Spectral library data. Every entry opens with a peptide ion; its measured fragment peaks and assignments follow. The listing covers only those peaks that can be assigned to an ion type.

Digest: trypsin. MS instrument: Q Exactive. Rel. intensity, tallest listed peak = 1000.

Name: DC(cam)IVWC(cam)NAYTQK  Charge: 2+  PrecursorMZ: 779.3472
	129.1019 [62] "y1-H2O+"
	130.0868 [66] "y1-NH3+"
	136.0760 [58] "Imm-Y"
	147.1131 [33] "y1+"
	159.0913 [54] "Imm-W"
	230.1123 [27] "int TQ"
	248.0700 [154] "a2+"
	258.1433 [39] "y2-NH3+"
	275.0811 [51] "int C(cam)N"
	275.1719 [37] "y2+"
	276.0654 [1000] "b2+"
	346.1182 [196] "int C(cam)NA"
	371.1384 [31] "b3-H2O+"
	376.2196 [182] "y3+"
	389.1478 [172] "b3+"
	488.2188 [66] "b4+"
	539.2875 [51] "y4+"
	724.3676 [46] "y6+"
	884.3877 [86] "y7+"
	1070.4656 [159] "y8+"
Match confidence: 99%

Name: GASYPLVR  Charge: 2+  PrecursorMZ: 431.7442
	112.0871 [11] "Imm-R-NH3"
	129.0664 [144] "b2+"
	136.0763 [461] "Imm-Y"
	158.0927 [46] "y1-NH3+"
	159.0764 [30] "int AS"
	175.1197 [235] "y1+"
	183.1498 [127] "int PL-CO"
	185.1649 [16] "int LV-CO"
	198.0884 [82] "b3-H2O+"
	211.1449 [141] "int PL"
	213.1607 [13] "int LV"
	216.0984 [63] "b3+"
	223.1080 [238] "int SY-CO"
	251.1028 [15] "int SY"
	257.1618 [76] "y2-NH3+"
	274.1888 [64] "y2+"
	310.2124 [30] "int PLV"
	348.1581 [13] "int SYP"
	370.2463 [14] "y3-NH3+"
	387.2737 [77] "y3+"
	467.3015 [99] "y4-NH3+"
	484.3259 [1000] "y4+"
	734.4224 [193] "y6+"
Match confidence: 99%

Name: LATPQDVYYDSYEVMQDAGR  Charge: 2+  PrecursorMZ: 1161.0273
	101.0712 [97] "Imm-Q"
	112.0874 [49] "Imm-R-NH3"
	136.0761 [192] "Imm-Y"
	157.1340 [76] "a2+"
	158.0930 [46] "y1-NH3+"
	171.1126 [47] "int TP-CO"
	173.0932 [66] "int AT"
	175.1195 [131] "y1+"
	181.0975 [58] "int TP-H2O"
	185.1289 [189] "b2+"
	198.1240 [92] "int PQ-CO"
	199.1083 [42] "int TP"
	215.1156 [27] "y2-NH3+"
	226.1193 [487] "int PQ"
	229.1186 [24] "int EV"
	232.1401 [79] "y2+"
	244.0932 [137] "int QD"
	286.1770 [49] "b3+"
	303.1783 [633] "y3+"
	341.1459 [1000] "int PQD"
	343.1619 [91] "int QDV"
	378.1677 [35] "int DVY"
	380.1469 [45] "int SYE"
	418.2062 [107] "y4+"
	440.2162 [373] "int PQDV"
	506.2259 [25] "int QDVY"
	546.2631 [78] "y5+"
	603.2782 [78] "int PQDVY"
	608.3060 [50] "b6-H2O+"
	677.3060 [211] "y6+"
	707.3735 [28] "b7-H2O+"
	776.3727 [244] "y7+"
	905.4115 [110] "y8+"
	1060.4587 [23] "y18-NH3++"
	1068.4760 [156] "y9+"
	1155.5070 [763] "y10+"
	1270.5364 [408] "y11+"
	1433.6060 [631] "y12+"
	1596.6742 [414] "y13+"
	1810.7823 [232] "y15+"
	1938.7924 [23] "y16+"
Match confidence: 99%

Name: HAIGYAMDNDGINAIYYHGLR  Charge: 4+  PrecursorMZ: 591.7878
	104.0537 [487] "Imm-M"
	110.0721 [616] "Imm-H"
	136.0762 [526] "Imm-Y"
	143.1182 [107] "int IG-CO"
	157.1336 [79] "int AI-CO"
	158.0930 [159] "y1-NH3+"
	171.1134 [64] "int IG"
	175.1195 [183] "y1+"
	181.1090 [186] "a2+"
	185.1285 [35] "int AI"
	186.0875 [158] "int NA"
	195.0882 [49] "int HG"
	209.1039 [465] "b2+"
	228.1350 [47] "int IN"
	230.0778 [163] "int DN"
	242.1493 [42] "int AIG"
	247.0758 [85] "int MD"
	285.1564 [48] "int GIN"
	287.0990 [46] "int NDG"
	299.1715 [103] "int INA"
	301.1298 [53] "int YH"
	304.1777 [156] "b3-H2O+"
	322.1874 [76] "b3+"
	345.2253 [203] "y3+"
	356.1945 [34] "int GINA"
	379.2104 [145] "b4+"
	464.1923 [53] "int YYH"
	465.2573 [39] "y4-NH3+"
	482.2839 [258] "y4+"
	514.2798 [140] "a5+"
	542.2739 [369] "b5+"
	585.3164 [122] "a6+"
	613.3120 [529] "b6+"
	645.3478 [353] "y5+"
	744.3472 [42] "b7+"
	808.4117 [1000] "y6+"
	921.4991 [379] "y7+"
	992.5312 [323] "y8+"
	1106.5718 [387] "y9+"
Match confidence: 99%